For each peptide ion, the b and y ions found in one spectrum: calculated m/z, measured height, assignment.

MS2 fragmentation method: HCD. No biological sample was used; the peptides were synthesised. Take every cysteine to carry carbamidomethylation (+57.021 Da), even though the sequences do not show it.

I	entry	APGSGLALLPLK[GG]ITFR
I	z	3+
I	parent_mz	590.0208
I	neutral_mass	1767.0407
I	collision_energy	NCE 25
ProductMz|Intensity (%)|ion
169.097|4|b2
175.119|2|y1
226.119|1|b3
313.151|1|b4
322.187|5|y2
389.732|8|y5++
423.235|12|y3
483.256|5|b6
494.801|100|y7++
536.319|22|y4
551.343|9|y8++
554.293|7|b7
616.872|2|b12++
643.403|3|y10++
667.377|33|b8
699.945|1|y11++
728.456|3|y12++
771.972|2|y13++
778.457|17|y5
780.461|40|b9
800.483|16|y14++
849.009|4|y15++
891.541|6|y6
988.594|46|y7
990.598|7|b11
1101.678|4|y8
1214.762|1|y9

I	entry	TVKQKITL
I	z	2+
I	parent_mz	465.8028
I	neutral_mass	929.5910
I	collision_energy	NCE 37
ProductMz|Intensity (%)|ion
132.102|48|y1
201.123|39|b2
233.150|100|y2
293.190|4|b5++
329.218|11|b3
346.234|6|y3
349.732|9|b6++
365.745|28|y6++
400.255|4|b7++
415.279|6|y7++
457.277|38|b4
474.329|42|y4
585.372|29|b5
602.387|18|y5
698.456|16|b6
730.482|62|y6
829.551|1|y7

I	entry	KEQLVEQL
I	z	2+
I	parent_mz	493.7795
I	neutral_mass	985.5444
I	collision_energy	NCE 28
ProductMz|Intensity (%)|ion
132.102|75|y1
258.145|6|b2
260.160|26|y2
299.682|7|b5++
364.203|15|b6++
386.203|10|b3
389.203|12|y3
499.287|30|b4
598.356|100|b5
727.398|81|b6
855.457|44|b7

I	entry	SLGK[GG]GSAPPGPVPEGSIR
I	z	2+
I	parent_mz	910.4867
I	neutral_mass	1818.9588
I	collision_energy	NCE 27
ProductMz|Intensity (%)|ion
175.119|3|y1
432.257|3|y4
500.283|7|b4
553.304|17|y11++
557.304|3|b5
644.336|3|b6
658.352|21|y6
715.373|30|b7
781.918|3|y15++
810.429|9|y16++
812.426|4|b8
854.473|4|y8
911.495|4|y9
1008.547|13|y10
1105.600|100|y11
1162.621|8|b12
1176.637|9|y12
1263.669|6|y13
1320.691|17|y14

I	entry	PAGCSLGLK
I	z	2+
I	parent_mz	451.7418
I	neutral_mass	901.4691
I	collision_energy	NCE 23
ProductMz|Intensity (%)|ion
147.113|11|y1
169.097|37|b2
226.119|4|b3
260.197|2|y2
317.218|6|y3
386.149|4|b4
403.215|1|y8++
430.302|2|y4
473.181|1|b5
517.334|7|y5
586.265|2|b6
643.287|4|b7
677.365|6|y6
734.387|100|y7
756.371|7|b8
805.424|77|y8

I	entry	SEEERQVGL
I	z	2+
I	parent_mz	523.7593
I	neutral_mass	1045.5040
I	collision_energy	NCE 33
ProductMz|Intensity (%)|ion
132.102|19|y1
189.123|33|y2
217.082|36|b2
288.192|2|y3
346.124|3|b3
380.167|8|b6++
572.352|10|y5
631.268|12|b5
701.394|25|y6
759.327|36|b6
830.437|100|y7
858.395|26|b7
915.417|20|b8
959.479|3|y8

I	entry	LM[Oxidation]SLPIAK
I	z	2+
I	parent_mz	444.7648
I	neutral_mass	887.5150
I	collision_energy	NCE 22
ProductMz|Intensity (%)|ion
147.113|6|y1
218.150|6|y2
261.127|20|b2
348.159|5|b3
388.223|19|y7++
428.287|19|y4
461.243|3|b4
541.371|6|y5
628.403|100|y6
671.380|2|b6
742.417|1|b7
775.438|20|y7

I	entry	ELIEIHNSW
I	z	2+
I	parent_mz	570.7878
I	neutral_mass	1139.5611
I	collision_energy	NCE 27
ProductMz|Intensity (%)|ion
205.097|35|y1
243.134|100|b2
292.129|15|y2
356.218|10|b3
393.182|4|y6++
406.172|7|y3
449.725|33|y7++
485.261|5|b4
506.267|3|y8++
543.231|49|y4
656.315|47|y5
735.404|2|b6
785.358|85|y6
849.446|2|b7
898.442|61|y7
936.479|6|b8
1011.526|2|y8

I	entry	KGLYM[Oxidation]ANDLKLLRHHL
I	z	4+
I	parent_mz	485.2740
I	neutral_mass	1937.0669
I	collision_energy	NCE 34
ProductMz|Intensity (%)|ion
132.102|9|y1
136.078|64|y3+++
186.124|6|b2
269.161|42|y2
299.208|16|b3
305.157|16|b5++
338.206|5|y5++
343.894|6|y8+++
382.237|3|y9+++
394.748|10|y6++
406.220|8|y3
443.930|3|y11+++
458.796|46|y7++
462.271|100|b4
515.338|36|y8++
547.296|7|y13+++
557.312|3|b14+++
562.321|23|y4
572.851|34|y9++
609.307|14|b5
629.873|28|y10++
665.391|36|y11++
675.405|32|y5
680.344|8|b6
738.909|12|y12++
788.489|38|y6
820.440|6|y13++
909.413|5|b8
916.584|11|y7
1029.668|3|y8

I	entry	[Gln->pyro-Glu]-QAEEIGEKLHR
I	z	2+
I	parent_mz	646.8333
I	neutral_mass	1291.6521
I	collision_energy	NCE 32
ProductMz|Intensity (%)|ion
175.119|27|y1
183.076|10|b2
312.119|31|b3
312.178|22|y2
370.214|12|y6++
425.262|19|y3
426.756|23|y7++
441.162|38|b4
491.277|10|y8++
553.357|23|y4
555.799|5|y9++
611.267|4|b6
682.399|11|y5
739.421|100|y6
852.505|23|y7
1118.548|5|b10

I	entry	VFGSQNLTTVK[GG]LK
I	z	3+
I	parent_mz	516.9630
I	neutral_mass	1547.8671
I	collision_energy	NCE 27
ProductMz|Intensity (%)|ion
147.113|11|y1
247.144|28|b2
260.197|10|y2
304.166|4|b3
351.729|6|y5++
402.253|4|y6++
502.335|35|y3
519.256|9|b5
601.403|30|y4
633.299|46|b6
651.872|18|y11++
702.451|75|y5
725.407|25|y12++
746.383|13|b7
803.499|100|y6
847.431|4|b8
916.583|12|y7
1030.625|12|y8

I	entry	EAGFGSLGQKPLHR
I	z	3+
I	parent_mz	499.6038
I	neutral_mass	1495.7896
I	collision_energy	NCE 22
ProductMz|Intensity (%)|ion
201.087|3|b2
261.661|1|y4++
325.708|1|y5++
418.248|8|y7++
474.791|7|y8++
518.307|12|y9++
522.315|5|y4
546.817|100|y10++
620.352|5|y11++
648.862|30|y12++
684.381|3|y13++

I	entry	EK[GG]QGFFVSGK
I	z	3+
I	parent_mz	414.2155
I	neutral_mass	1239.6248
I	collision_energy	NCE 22
ProductMz|Intensity (%)|ion
147.113|5|y1
195.621|7|y4++
204.134|12|y2
250.627|1|b3++
269.155|22|y5++
279.138|1|b4++
291.166|70|y3
342.689|5|y6++
352.672|3|b5++
371.200|5|y7++
390.235|82|y4
435.229|2|y8++
500.246|4|b3
537.303|100|y5
556.298|2|y9++
557.268|5|b4
684.372|6|y6
704.336|17|b5
741.393|11|y7
851.405|8|b6

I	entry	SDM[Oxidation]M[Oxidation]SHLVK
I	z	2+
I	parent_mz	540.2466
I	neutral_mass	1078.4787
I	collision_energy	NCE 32
ProductMz|Intensity (%)|ion
147.113|100|y1
203.066|31|b2
246.181|61|y2
350.102|23|b3
359.265|26|y3
439.217|52|y7++
496.324|20|y4
496.731|25|y8++
583.356|52|y5
721.228|18|b6
730.392|27|y6
834.312|21|b7
933.380|15|b8